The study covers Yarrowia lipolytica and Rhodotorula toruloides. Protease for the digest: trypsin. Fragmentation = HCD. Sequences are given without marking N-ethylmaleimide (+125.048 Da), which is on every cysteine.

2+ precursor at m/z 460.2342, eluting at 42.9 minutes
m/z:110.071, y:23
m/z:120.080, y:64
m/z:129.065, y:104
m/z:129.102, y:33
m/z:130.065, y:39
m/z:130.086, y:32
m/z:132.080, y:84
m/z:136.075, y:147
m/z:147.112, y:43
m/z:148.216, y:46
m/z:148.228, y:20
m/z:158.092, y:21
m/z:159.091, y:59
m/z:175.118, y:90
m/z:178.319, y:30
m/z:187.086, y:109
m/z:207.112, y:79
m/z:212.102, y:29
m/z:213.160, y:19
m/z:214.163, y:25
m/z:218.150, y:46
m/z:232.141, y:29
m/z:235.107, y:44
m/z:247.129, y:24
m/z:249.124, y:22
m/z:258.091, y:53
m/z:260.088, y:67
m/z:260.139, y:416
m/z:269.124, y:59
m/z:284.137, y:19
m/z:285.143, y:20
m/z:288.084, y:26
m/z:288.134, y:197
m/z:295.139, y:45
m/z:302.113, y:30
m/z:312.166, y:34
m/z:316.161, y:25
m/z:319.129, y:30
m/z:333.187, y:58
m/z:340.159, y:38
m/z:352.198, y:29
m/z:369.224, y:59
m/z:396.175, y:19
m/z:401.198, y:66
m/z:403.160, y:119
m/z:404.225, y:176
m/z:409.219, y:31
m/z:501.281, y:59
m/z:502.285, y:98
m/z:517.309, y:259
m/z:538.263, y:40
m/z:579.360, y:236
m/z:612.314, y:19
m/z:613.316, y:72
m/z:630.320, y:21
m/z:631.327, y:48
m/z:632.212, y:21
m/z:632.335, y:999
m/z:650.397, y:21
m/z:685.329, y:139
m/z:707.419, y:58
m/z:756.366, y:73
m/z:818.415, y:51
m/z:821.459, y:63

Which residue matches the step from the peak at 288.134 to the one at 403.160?
The difference is 115.026, which corresponds to aspartate (D), residue mass 115.027.

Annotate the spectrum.
158.092,y1-NH3
159.091,imm W
175.118,y1
232.141,y2
260.139,a2
288.134,b2
302.113,int WD
316.161,y3-NH3
333.187,y3
401.198,y7-NH3++
403.160,b3
404.225,y4
517.309,y5
632.335,y6
818.415,y7

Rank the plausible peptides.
{"TWDLATGR": "99%"}

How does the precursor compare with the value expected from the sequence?
The error is -2.3 ppm relative to the theoretical m/z of 460.2352.

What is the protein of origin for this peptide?
Nuclear distribution protein PAC1 (PAC1, A0A511KGR0, Rhodotorula toruloides), residues 373 to 380 (shared; other genes: 1).

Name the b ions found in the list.
b2 and b3.